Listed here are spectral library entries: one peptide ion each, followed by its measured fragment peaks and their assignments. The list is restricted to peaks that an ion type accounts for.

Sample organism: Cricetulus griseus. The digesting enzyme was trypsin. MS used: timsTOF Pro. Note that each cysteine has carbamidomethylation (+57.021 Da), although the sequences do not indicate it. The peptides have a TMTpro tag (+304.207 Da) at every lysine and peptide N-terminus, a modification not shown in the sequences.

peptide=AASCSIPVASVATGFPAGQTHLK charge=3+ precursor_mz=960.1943
BEGIN PEAKS
110.073=0.05 <imm H>
120.081=0.11 <imm F>
451.317=0.05 <y1>
651.878=0.05 <y9++>
701.454=0.02 <y3>
730.918=0.02 <y11++>
763.374=0.02 <b5-H2O>
781.385=0.03 <b5>
802.505=0.06 <y4>
859.473=0.04 <y14++>
876.462=0.08 <b6-H2O>
894.463=0.43 <b6>
987.590=0.03 <y6>
1058.633=0.03 <y7>
1090.600=0.04 <b8>
1155.679=0.34 <y8>
1161.609=0.05 <b9>
1230.636=0.05 <b10-H2O>
1248.650=0.03 <b10>
1359.767=0.02 <y10>
1558.824=0.04 <b14-H2O>
1985.150=0.03 <y17>
2878.567=1.00 <prec>
END PEAKS
Probability: 0.99

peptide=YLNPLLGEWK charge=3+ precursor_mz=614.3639
BEGIN PEAKS
136.077=0.06 <imm Y>
159.093=0.29 <imm W>
440.282=0.07 <a1>
451.317=0.14 <y1>
468.278=0.29 <b1>
553.362=0.03 <a2>
581.361=0.37 <b2>
637.391=0.14 <y2>
667.408=0.10 <a3>
695.401=1.00 <b3>
748.427=0.01 <y3-H2O>
766.440=0.02 <y3>
792.454=0.01 <b4>
823.462=0.08 <y4>
877.538=0.03 <a5>
905.531=0.02 <b5>
936.540=0.04 <y5>
END PEAKS
Probability: 0.99